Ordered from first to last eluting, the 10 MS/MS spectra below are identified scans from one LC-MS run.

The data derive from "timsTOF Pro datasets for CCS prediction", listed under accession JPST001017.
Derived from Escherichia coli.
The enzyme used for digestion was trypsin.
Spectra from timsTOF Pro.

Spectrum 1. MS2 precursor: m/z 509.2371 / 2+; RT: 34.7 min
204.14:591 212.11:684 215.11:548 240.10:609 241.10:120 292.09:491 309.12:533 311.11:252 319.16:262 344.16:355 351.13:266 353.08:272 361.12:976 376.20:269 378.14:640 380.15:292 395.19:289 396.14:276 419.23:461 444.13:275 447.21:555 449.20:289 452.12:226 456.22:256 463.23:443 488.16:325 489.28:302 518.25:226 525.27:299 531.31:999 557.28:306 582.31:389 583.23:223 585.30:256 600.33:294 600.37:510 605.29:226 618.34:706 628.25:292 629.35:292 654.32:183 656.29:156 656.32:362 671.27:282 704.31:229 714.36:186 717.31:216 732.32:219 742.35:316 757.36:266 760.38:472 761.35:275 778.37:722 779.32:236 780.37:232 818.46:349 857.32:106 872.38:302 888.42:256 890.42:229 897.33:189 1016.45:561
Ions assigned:
mz,ion
240.10,b2
319.16,y3
531.31,y5
600.33,y6-H2O
618.34,y6
760.38,y7-H2O
761.35,y7-NH3
778.37,y7
888.42,y8-H2O
Candidate: (-17.03)-QQC(+57.02)SLVDGK (0.99)
Modifications: cyclisation to pyroglutamate on the N-terminus and carbamidomethylation on C3 | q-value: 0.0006 | Protein's organism: Escherichia coli

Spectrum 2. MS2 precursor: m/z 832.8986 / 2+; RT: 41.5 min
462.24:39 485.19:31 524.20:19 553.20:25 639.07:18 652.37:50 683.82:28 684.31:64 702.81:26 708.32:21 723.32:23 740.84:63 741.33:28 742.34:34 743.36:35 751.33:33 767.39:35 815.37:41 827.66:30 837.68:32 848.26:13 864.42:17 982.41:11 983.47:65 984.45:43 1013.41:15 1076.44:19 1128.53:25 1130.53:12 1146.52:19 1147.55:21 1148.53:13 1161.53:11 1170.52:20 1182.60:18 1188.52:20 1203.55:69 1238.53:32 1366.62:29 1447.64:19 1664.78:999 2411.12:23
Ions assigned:
mz,ion
462.24,b4
652.37,y5
683.82,y11(2+)
740.84,y12(2+)
751.33,b13-NH3(2+)
767.39,y6
864.42,y7-H2O
983.47,y8
1013.41,b9
1128.53,y9-H2O
1146.52,y9
1203.55,y10
1366.62,y11
1664.78,p
Candidate: AINYGYTDDRVYSK (0.99)
Modifications: none | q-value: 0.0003 | Protein's organism: Escherichia coli

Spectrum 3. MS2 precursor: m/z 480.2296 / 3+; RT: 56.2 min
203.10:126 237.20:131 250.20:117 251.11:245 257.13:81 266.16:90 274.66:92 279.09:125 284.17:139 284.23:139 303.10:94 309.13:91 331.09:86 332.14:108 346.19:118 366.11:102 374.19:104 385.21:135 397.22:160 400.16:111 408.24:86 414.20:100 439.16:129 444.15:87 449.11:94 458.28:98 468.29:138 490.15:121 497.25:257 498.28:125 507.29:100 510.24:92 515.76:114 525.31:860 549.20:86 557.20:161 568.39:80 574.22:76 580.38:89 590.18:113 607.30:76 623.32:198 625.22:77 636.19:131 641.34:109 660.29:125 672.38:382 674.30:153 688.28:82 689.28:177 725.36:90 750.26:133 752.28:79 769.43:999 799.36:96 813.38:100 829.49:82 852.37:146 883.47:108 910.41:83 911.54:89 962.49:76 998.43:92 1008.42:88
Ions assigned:
mz,ion
279.09,b2
284.17,y2
385.21,y7(2+)
468.29,y4
525.31,y5
623.32,int(PFGALH)
672.38,y6
750.26,b6-NH3
769.43,y7
883.47,y8
Candidate: YDYNNPFGALHK (0.99)
Modifications: none | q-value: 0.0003 | Protein's organism: Escherichia coli

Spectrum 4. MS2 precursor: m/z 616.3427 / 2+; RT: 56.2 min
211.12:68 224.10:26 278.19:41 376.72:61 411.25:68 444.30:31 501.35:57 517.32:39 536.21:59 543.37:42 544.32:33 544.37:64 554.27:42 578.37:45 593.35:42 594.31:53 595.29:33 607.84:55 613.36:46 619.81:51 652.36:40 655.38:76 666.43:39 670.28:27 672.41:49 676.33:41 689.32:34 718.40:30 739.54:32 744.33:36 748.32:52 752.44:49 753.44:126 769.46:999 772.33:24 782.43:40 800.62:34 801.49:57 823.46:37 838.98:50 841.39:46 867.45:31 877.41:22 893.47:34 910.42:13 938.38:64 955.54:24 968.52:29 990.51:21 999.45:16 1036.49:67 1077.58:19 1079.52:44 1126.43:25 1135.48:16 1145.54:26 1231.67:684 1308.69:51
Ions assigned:
mz,ion
376.72,y6-NH3(2+)
444.30,y3
543.37,y4
655.38,y5-NH3
672.41,y5
689.32,b6
752.44,y6-NH3
769.46,y6
867.45,y7-NH3
1231.67,p
Candidate: SFIDPEVLRR (0.90)
Modifications: none | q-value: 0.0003 | Protein's organism: Escherichia coli

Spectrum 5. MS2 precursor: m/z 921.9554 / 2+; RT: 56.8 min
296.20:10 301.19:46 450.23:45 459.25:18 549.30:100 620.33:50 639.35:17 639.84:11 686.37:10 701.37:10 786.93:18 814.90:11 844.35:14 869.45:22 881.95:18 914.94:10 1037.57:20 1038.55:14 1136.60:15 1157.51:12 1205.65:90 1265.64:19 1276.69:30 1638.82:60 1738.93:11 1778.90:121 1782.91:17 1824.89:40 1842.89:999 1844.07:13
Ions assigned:
mz,ion
301.19,y3
459.25,y5
686.37,y7
844.35,b7
869.45,y9-NH3
1136.60,y11
1157.51,b10
1265.64,y12
1638.82,y15
1842.89,p
Candidate: GM(+15.99)PLYEHIAELNGTPGK (0.90)
Modifications: oxidation on M2 | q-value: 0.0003 | Protein's organism: Escherichia coli

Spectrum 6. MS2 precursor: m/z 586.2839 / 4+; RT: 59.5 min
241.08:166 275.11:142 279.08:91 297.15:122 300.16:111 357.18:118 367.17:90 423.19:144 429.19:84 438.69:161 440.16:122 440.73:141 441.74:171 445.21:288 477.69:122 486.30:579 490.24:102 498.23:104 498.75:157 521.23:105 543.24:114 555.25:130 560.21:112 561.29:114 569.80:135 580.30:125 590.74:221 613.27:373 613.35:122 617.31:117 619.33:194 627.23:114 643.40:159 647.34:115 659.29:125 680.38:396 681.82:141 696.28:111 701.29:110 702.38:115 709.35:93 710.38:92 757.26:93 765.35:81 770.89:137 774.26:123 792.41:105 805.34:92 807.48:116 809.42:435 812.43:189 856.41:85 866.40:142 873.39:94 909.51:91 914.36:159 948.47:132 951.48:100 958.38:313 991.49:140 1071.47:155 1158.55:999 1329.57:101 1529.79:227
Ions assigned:
mz,ion
440.73,y8(2+)
486.30,y4
613.27,b6
680.38,y6
765.35,b8-CH4SO
809.42,y7
856.41,y15-H2O(2+)
958.38,b9
1071.47,b10
1158.55,y10
Candidate: AIGHSM(+15.99)SEEIIYDAEGHPLTR (0.90)
Modifications: oxidation on M6 | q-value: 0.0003 | Protein's organism: Escherichia coli

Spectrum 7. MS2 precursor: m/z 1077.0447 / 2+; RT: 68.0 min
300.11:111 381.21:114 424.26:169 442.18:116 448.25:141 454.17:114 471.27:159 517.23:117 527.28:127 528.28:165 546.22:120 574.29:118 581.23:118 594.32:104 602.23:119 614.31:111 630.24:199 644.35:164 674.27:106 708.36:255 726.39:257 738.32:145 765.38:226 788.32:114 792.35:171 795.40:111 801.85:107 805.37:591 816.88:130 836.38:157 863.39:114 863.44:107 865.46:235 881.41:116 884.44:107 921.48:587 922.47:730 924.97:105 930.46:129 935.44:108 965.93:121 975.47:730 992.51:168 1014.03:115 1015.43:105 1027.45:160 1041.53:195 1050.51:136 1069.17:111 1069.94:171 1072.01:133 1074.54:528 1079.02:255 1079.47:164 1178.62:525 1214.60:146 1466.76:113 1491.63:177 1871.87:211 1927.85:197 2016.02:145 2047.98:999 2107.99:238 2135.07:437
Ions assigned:
mz,ion
381.21,b4-H2O
527.28,b6
594.32,y5
708.36,y6
765.38,y7
805.37,b8
921.48,y9
935.44,y19(2+)
975.47,b10
992.51,y10
1041.53,y21(2+)
1074.54,b11
1178.62,y12
1214.60,b13-H2O
Candidate: ALVDAGYDGIVSAGVGNGNLYK (0.99)
Modifications: none | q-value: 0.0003 | Protein's organism: Escherichia coli

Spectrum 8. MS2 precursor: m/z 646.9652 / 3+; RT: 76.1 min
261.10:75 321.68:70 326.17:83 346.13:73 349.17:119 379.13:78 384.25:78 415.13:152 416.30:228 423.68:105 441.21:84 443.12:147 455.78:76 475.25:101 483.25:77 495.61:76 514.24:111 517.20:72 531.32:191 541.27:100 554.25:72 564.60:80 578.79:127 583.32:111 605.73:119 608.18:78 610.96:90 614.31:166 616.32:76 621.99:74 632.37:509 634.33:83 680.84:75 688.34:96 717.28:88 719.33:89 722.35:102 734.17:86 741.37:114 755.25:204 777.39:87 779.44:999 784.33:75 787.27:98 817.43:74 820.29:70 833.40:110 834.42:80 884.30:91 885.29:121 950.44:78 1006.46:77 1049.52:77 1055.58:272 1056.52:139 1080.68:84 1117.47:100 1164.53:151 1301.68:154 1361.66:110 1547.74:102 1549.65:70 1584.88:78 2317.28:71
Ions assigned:
mz,ion
416.30,y3
531.32,y4
608.18,b5
632.37,y5
755.25,b6
779.44,y6
820.29,b7-CH4SO
884.30,b7
1055.58,y8
Candidate: EM(+15.99)DSEFEYLFTDLRK (0.99)
Modifications: oxidation on M2 | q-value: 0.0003 | Protein's organism: Escherichia coli

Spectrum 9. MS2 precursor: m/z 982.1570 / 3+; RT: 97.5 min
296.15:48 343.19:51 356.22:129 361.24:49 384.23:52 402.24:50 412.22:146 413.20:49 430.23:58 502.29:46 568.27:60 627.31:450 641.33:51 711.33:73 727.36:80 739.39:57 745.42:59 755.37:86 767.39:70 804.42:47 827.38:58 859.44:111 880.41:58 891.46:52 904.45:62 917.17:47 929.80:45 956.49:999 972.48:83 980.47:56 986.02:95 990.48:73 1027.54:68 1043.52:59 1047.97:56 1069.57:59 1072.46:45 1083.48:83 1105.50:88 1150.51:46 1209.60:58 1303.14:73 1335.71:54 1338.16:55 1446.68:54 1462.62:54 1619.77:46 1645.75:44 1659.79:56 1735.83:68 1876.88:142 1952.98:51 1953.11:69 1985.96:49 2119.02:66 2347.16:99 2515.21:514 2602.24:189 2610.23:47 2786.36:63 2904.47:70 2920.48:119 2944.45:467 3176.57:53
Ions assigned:
mz,ion
343.19,b4
412.22,b5-H2O
430.23,b5
727.36,b8
859.44,y7
956.49,y8
1069.57,y9
1209.60,y22(2+)
1985.96,y18-H2O
2119.02,y19
2347.16,y21
2515.21,y23
2602.24,y24
2786.36,y26
2944.45,p
Candidate: ASLASPAEVDELTGC(+57.02)VFGAIPPFSFHPK (0.90)
Modifications: carbamidomethylation on C15 | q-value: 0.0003 | Protein's organism: Escherichia coli

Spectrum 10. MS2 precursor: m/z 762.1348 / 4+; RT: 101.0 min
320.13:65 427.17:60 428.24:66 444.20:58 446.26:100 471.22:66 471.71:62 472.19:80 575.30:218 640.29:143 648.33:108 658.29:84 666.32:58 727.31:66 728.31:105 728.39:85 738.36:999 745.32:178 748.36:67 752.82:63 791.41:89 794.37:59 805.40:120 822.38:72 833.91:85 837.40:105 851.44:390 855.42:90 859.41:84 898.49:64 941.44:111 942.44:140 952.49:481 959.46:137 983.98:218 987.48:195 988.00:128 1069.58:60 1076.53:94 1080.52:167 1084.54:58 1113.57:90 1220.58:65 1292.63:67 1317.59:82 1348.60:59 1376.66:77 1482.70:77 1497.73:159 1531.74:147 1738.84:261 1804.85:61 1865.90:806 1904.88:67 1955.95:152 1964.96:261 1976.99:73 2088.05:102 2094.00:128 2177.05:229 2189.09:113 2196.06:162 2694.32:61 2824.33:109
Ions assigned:
mz,ion
428.24,y4-H2O
444.20,a4
446.26,y4
471.22,b9-H2O(2+)
472.19,b4
575.30,y5
640.29,b6-H2O
658.29,b6
727.31,b7-H2O
738.36,y6
745.32,b7
748.36,b14(2+)
851.44,y7
941.44,b9-H2O
952.49,y8
959.46,b9
987.48,y17(2+)
1865.90,b17
1955.95,y17-H2O
1964.96,b18
2094.00,b19
2177.05,b20-H2O
2694.32,y24-NH3
2824.33,b25-H2O
Candidate: GNYHSVSITINATHIEQVETLYEELGK (0.99)
Modifications: none | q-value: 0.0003 | Protein's organism: Escherichia coli